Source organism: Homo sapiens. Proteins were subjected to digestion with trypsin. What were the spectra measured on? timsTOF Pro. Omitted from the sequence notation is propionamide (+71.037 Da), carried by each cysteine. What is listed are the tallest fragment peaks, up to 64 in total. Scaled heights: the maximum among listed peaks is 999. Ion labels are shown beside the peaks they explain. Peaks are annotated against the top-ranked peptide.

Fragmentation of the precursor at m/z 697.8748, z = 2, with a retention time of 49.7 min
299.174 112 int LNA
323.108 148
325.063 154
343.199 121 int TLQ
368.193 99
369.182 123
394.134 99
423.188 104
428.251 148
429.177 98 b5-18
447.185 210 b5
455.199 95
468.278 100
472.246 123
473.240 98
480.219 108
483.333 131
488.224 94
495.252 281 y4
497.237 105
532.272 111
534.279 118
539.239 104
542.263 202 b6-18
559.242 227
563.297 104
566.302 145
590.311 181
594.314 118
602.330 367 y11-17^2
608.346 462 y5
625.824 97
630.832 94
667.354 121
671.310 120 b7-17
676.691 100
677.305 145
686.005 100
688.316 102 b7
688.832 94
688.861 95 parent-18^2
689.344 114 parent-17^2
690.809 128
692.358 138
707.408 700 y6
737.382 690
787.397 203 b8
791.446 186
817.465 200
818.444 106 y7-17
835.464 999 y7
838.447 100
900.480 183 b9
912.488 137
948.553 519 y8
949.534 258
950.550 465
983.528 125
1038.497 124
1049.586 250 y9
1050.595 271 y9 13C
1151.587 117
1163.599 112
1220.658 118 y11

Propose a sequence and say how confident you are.
SSGNTLQVLNAYK
Reliability: 0.99

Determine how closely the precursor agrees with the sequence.
Calc. m/z 697.8673, error +10.7 ppm.